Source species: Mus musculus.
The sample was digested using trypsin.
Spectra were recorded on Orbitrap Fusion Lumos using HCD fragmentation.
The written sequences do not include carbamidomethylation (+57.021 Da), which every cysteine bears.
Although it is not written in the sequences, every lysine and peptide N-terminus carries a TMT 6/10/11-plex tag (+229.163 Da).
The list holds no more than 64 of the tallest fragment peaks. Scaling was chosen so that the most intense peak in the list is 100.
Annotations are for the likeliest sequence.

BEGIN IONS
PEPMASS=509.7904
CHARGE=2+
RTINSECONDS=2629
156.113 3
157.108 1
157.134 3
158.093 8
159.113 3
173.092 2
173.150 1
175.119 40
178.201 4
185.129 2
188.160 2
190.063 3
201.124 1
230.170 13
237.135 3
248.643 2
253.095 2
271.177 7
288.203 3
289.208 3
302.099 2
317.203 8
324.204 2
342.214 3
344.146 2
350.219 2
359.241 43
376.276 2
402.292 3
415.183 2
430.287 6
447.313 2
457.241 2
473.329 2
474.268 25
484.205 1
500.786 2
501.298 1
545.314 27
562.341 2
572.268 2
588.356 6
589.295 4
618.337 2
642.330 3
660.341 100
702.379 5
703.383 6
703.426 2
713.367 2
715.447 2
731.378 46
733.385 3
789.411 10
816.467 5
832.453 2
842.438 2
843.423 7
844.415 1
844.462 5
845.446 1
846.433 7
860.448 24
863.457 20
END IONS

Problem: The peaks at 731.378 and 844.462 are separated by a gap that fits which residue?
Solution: The two peaks differ by 113.084; this matches leucine or isoleucine (L/I), residue mass 113.084.

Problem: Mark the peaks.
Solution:
ion	m/z
y1-H2O	157.11
int AL-CO	157.13
y1-NH3	158.09
y1	175.12
int AL	185.13
intact tag	230.17
y2-NH3	271.18
y2	288.20
a1	289.21
int DDA	302.10
b1	317.20
y3-NH3	342.21
int LDD	344.15
y3	359.24
a2	402.29
int LDDA	415.18
b2	430.29
y4-NH3	457.24
y4	474.27
p-H2O++	500.79
b3	545.31
y5-NH3	572.27
y5	589.30
b4-H2O	642.33
b4	660.34
y6	702.38
a5	703.38
b5-H2O	713.37
b5	731.38
a6	816.47
b6	844.46

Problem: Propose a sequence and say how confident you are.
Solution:
- SLDDALR (confidence 99%)

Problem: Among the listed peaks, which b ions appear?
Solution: b1, b2, b3, b4, b5 and b6.

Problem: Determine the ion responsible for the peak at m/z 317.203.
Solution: At m/z 317.203: b1, corresponding to the first residue (S), charge 1+.

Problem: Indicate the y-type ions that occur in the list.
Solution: y1, y2, y3, y4, y5 and y6.

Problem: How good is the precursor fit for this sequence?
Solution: theoretical_mz=509.7902; error=+0.5 ppm.